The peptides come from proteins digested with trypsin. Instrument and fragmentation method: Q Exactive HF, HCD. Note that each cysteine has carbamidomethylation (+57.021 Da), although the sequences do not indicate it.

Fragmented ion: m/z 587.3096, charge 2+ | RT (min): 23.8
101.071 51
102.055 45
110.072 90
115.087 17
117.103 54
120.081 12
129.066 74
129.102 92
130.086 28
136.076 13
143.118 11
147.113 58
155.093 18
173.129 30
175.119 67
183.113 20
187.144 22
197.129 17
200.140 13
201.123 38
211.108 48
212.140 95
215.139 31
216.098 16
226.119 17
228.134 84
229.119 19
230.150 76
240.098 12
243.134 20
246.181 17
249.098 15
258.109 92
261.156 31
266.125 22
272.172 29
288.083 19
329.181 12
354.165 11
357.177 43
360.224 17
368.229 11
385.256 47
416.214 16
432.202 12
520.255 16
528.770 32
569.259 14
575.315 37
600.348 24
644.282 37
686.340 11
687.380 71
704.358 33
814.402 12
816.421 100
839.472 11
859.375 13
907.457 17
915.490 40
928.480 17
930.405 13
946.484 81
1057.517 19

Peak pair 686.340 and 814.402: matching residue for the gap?
Gap of 128.062 observed, consistent with residue mass 128.059 for glutamine (Q).

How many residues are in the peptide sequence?
It contains 10 residues.

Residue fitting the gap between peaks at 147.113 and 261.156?
The gap comes to 114.043. The residue that fits is asparagine (N), residue mass 114.043.

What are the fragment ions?
101.071 is imm(Q) | 102.055 is imm(E) | 129.102 is y1-H2O | 130.086 is y1-NH3 | 147.113 is y1 | 200.140 is a2 | 211.108 is b2-NH3 | 228.134 is b2 | 261.156 is y2 | 329.181 is a3 | 357.177 is b3 | 360.224 is y3 | 528.770 is y9-H2O^2+ | 575.315 is y5 | 686.340 is b6 | 704.358 is y6 | 814.402 is b7 | 928.480 is y8-H2O | 946.484 is y8 | 1057.517 is y9-NH3

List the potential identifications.
VQELESQVNK
Match confidence: confident
Close rivals: none
Apparently also in the isolation window: ELANTPDCPR (2+, m/z 586.77): 175.119 is y1 | 243.134 is b2 | 272.172 is y2 | 432.202 is y3 | 644.282 is y5 | 859.375 is y7 | 930.405 is y8